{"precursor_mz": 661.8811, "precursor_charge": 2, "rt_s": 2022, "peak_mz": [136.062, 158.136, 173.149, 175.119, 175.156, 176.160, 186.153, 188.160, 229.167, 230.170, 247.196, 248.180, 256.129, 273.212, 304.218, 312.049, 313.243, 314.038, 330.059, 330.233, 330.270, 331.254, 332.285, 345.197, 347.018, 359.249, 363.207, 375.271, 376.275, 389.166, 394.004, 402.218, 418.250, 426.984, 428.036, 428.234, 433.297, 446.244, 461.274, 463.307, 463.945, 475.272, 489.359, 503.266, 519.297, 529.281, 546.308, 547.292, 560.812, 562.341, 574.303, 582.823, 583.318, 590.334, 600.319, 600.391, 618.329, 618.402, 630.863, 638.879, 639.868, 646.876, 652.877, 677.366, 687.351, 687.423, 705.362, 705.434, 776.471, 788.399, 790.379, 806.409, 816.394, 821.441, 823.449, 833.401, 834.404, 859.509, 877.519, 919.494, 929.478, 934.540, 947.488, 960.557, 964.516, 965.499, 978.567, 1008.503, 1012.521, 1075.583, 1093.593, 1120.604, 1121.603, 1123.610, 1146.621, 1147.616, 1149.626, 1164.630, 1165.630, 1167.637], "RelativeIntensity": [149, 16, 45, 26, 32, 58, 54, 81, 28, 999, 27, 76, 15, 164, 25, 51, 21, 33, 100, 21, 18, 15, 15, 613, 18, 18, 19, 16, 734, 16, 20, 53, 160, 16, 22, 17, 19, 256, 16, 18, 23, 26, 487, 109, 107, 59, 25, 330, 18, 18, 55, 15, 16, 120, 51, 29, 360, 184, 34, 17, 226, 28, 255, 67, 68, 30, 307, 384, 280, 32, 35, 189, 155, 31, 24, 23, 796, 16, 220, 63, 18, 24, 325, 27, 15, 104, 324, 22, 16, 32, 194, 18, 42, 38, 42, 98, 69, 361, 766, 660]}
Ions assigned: 230.170 whole tag, 345.197 b1, 359.249 y1-NH3, 376.275 y1, 389.166 int TASE, 418.250 a2, 428.234 b2-H2O, 446.244 b2, 489.359 y2, 519.297 a3, 529.281 b3-H2O, 547.292 b3, 590.334 a4, 600.319 b4-H2O, 600.391 y3-H2O, 618.329 b4, 618.402 y3, 652.877 parent-H2O(2+), 677.366 a5, 687.351 b5-H2O, 687.423 y4-H2O, 705.362 b5, 705.434 y4, 776.471 y5, 806.409 a6, 816.394 b6-H2O, 834.404 b6, 859.509 y6-H2O, 877.519 y6, 919.494 a7, 929.478 b7-H2O, 947.488 b7, 960.557 y7-H2O, 978.567 y7
Possible identities:
1. (tmt)-DTTASEIK(tmt) (prob. 0.99)
Modifications: a TMT 6/10/11-plex tag on the N-terminus and a TMT 6/10/11-plex tag on K8
Elemental formula: C51[13C]8H101N11[15N]2O20
Intensity explained: 64%
Residues the ladder does not order: none

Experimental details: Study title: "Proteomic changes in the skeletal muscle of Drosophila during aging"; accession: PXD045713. Taxon: Drosophila melanogaster. Conditions of this sample: run type: fraction series; strain: w1118; material: thorax (skeletal muscle), male; mixed conditions: age 1 week and 8 weeks; fraction: 2. The sample was digested using trypsin. Fragmentation: HCD; instrument: Orbitrap Fusion.